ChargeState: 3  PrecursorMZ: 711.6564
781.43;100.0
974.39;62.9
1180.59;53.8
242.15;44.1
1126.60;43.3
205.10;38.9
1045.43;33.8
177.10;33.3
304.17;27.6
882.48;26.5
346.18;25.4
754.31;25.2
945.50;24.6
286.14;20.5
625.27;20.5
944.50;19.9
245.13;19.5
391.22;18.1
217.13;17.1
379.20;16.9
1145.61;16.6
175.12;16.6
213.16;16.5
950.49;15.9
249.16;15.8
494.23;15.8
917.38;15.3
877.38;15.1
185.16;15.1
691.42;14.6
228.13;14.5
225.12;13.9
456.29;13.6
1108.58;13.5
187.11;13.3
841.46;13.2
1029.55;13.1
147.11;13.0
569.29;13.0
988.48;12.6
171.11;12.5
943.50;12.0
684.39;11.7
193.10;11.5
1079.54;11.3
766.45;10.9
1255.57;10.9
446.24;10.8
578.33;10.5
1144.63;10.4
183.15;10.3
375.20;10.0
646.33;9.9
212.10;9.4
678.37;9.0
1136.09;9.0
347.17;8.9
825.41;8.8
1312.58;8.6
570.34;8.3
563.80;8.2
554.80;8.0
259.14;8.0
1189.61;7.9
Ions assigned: {"y1": 147.11, "y3": 379.20, "y4": 494.23, "y5": 625.27, "y6": 754.31, "y7": 917.38, "y8": 974.39, "y9": 1045.43, "y11": 1255.57, "b2": 205.10, "a2": 177.10, "int(LAG)": 242.15}
Peptide candidates: {"GFTAAMQNGPLAGYEMDTMK": "confident, 99%"}
Modifications: none
Monoisotopic mass: 2131.9377 Da
Matched intensity: 28%
Cleavages seen: 10 of 19
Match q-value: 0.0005
From protein: Elongation factor G (fusA, A0ABU7INS6)
Measured neutral mass: 2131.947 Da

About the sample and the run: The material is from Maribacter sp. MAR_2009_72. Experimental condition: strain: MAR_2009_72 (DSM 29384); material: cells; medium: HaHa_100V with 0.3 g/L casamino acids; treatment: galactose; dose: 2 g/L; time: harvest at OD600 0.25. Digest: trypsin. Run on Q Exactive HF, fragmented with HCD.